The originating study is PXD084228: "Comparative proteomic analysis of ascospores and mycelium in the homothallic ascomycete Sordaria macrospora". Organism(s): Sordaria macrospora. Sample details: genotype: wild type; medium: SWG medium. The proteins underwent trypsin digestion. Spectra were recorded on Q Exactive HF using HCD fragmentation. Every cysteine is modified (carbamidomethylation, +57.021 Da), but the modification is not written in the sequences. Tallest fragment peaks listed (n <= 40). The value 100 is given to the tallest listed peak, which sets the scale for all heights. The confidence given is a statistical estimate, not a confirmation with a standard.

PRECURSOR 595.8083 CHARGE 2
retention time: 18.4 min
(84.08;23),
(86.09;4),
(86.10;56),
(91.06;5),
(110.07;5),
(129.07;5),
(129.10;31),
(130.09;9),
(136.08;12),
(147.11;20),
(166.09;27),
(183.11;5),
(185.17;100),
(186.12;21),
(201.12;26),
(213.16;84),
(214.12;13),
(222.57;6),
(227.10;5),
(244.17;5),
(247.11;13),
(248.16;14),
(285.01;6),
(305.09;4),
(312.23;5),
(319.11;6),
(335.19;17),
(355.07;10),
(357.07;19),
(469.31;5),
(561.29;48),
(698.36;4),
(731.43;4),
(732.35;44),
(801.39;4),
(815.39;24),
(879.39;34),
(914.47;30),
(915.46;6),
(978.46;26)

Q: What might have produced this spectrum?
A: VLVM[Oxidation]GNPESTK - 99%

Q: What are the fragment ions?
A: 147.11 y1, 248.16 y2, 335.19 y3, 561.29 y5, 732.35 y7, 879.39 y8, 978.46 y9, 213.16 b2, 312.23 b3, 129.10 y1-H2O, 130.09 y1-NH3, 815.39 y8-CH4SO, 185.17 a2, 227.10 int. PE, 247.11 int. VM[Oxidation], 319.11 int. M[Oxidation]GN, 84.08 immonium K-NH3, 86.10 immonium L/I

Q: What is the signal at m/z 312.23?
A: The annotation at m/z 312.23 is b3, which stands for the first 3 residues (VLV), charge 1+.

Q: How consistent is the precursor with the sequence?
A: Compared with the calculated m/z (595.8079), the error amounts to +0.6 ppm.

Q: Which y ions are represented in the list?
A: y1, y2, y3, y5, y7, y8 and y9.

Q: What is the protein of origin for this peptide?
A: Uncharacterized protein (SMACR_08935, A0A8S8ZPW9), residues 28 to 38.